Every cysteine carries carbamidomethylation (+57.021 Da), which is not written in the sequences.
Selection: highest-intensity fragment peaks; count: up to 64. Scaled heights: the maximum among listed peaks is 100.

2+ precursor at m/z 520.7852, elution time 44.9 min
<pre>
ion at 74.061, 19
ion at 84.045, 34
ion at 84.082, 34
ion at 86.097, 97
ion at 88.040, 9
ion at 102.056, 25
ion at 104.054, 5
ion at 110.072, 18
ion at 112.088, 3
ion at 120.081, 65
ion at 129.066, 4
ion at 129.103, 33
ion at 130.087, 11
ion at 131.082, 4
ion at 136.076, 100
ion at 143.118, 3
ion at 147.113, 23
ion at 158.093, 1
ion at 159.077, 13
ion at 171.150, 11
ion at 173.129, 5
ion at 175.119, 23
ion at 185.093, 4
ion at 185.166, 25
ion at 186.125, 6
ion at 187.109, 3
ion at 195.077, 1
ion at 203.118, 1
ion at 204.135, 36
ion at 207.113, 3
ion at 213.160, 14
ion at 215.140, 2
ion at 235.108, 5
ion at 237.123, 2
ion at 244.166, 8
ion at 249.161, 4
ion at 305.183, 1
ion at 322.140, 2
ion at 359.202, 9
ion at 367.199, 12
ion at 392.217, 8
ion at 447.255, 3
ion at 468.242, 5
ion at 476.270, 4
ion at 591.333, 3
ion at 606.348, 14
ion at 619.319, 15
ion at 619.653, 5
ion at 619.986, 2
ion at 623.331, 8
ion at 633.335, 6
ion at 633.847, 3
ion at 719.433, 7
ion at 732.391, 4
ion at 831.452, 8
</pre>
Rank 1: TGYLTLSSAK
Confidence: near certain
Theoretical neutral mass: 1039.5550 Da; Matched intensity: 47%; Bond coverage: 6 of 9; Neutral mass: 1039.556 Da
Identified fragments: 147.11 -> y1, 305.18 -> y3, 392.22 -> y4, 606.35 -> y6, 719.43 -> y7, 159.08 -> b2, 322.14 -> b3, 129.10 -> y1-18, 130.09 -> y1-17, 74.06 -> a1, 131.08 -> a2, 84.08 -> imm. K-17, 86.10 -> imm. L/I, 136.08 -> imm. Y

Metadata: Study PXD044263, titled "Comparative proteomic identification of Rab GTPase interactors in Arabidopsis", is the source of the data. Sample from Arabidopsis thaliana. Liquid-grown seedling roots treated with NAA; DTSSP crosslinking, microsome solubilisation in CHAPS, anti-GFP magnetic bead co-IP; short SDS-PAGE, in-gel trypsin digestion; C18 nanoLC 60 min gradient, Q Exactive HF, top-12 HCD. The sample: strain: Col-0; material: roots; treatment: naphthyl acetic acid; dose: 5 µM; time: 3 days after treatment (17 days growth); medium: 0.3x Murashige and Skoog, 1% sucrose, liquid; extract: anti-GFP co-immunoprecipitation of crosslinked microsomes. Cleaved with trypsin.